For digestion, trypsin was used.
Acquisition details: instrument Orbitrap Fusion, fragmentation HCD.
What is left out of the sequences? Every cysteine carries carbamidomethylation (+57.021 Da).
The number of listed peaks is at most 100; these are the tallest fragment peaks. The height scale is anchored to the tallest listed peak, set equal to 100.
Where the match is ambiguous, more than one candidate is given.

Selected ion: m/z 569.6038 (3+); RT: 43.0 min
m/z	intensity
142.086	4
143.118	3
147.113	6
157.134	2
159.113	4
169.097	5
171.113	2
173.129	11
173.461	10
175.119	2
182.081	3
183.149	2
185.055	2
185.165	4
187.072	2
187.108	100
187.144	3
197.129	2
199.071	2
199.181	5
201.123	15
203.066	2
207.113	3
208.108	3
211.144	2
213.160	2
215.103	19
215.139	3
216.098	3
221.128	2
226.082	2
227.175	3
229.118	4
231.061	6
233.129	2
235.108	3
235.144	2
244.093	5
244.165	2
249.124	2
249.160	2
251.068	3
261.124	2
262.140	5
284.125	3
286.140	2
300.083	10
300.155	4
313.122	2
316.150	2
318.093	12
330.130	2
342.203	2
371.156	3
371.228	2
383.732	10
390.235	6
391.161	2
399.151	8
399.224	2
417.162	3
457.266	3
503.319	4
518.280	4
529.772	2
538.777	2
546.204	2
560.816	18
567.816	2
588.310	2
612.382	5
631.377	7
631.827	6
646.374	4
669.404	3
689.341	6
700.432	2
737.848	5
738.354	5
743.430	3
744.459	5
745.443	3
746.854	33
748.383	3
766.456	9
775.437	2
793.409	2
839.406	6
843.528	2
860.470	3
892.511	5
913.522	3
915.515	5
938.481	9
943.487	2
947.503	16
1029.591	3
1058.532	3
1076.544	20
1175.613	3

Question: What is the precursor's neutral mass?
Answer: From (m/z − 1.00728) × 3 we get 1705.790 Da.

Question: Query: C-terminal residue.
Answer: It is lysine (K).

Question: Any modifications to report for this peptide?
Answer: No reportable modification.

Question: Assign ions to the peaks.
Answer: {"y1": 147.113, "y2": 262.140, "y3": 390.235, "y4": 503.319, "y7": 860.470, "y8": 947.503, "y9": 1076.544, "y9++": 538.777, "y10": 1175.613, "y10++": 588.310, "y11++": 631.827, "y12++": 689.341, "y13++": 746.854, "b2": 215.103, "b3": 330.130, "y9-H2O": 1058.532, "y9-H2O++": 529.772, "y13-H2O++": 737.848, "a2": 187.108, "int. SL-CO": 173.129, "int. DS-H2O": 185.055, "int. SL": 201.123, "int. DS": 203.066, "int. VE": 229.118, "int. DD": 231.061, "int. DDS-H2O": 300.083, "int. SVE": 316.150, "int. DDS": 318.093, "int. ELK": 371.228, "int. VDDS": 417.162, "y13-H2O++ M+1": 738.354}

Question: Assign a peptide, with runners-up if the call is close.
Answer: DVDDSVESLDELKDK [very high]

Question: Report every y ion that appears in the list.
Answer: y1, y2, y3, y4, y7, y8, y9, y10, y11, y12 and y13.